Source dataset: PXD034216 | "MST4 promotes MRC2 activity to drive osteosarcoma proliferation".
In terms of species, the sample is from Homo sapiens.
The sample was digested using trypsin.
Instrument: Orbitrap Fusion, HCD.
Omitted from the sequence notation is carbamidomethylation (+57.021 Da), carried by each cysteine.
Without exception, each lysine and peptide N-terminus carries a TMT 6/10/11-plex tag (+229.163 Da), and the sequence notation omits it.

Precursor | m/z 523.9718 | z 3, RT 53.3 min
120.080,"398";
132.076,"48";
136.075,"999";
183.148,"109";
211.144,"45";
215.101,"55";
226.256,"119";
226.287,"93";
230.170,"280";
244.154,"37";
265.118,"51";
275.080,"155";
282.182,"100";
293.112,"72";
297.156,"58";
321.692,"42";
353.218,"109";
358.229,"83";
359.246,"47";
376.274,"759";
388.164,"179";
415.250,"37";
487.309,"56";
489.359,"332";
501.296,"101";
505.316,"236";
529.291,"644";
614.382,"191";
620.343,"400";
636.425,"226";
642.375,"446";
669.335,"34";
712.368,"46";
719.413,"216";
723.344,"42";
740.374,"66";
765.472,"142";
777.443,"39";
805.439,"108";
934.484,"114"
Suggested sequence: QGNLYEFLK, 0.99
Modifications: only the fixed ones
Calculated mass: 1568.8968 Da
Precursor mass error: -2.1 ppm
Share of listed intensity explained: 69%
Protein: 5'-nucleotidase domain-containing protein 3 (NT5DC3, Q86UY8)
Protein positions: 367-375
Species: Homo sapiens
Peak identities: 120.080 [F immonium] | 136.075 [Y immonium] | 230.170 [tag ion] | 265.118 [int. YE-CO] | 293.112 [int. YE] | 358.229 [b(1)] | 359.246 [y(1)-NH3] | 376.274 [y(1)] | 415.250 [b(2)] | 489.359 [y(2)] | 501.296 [a(3)] | 529.291 [b(3)] | 614.382 [a(4)] | 636.425 [y(3)] | 642.375 [b(4)] | 765.472 [y(4)] | 777.443 [a(5)] | 805.439 [b(5)] | 934.484 [b(6)]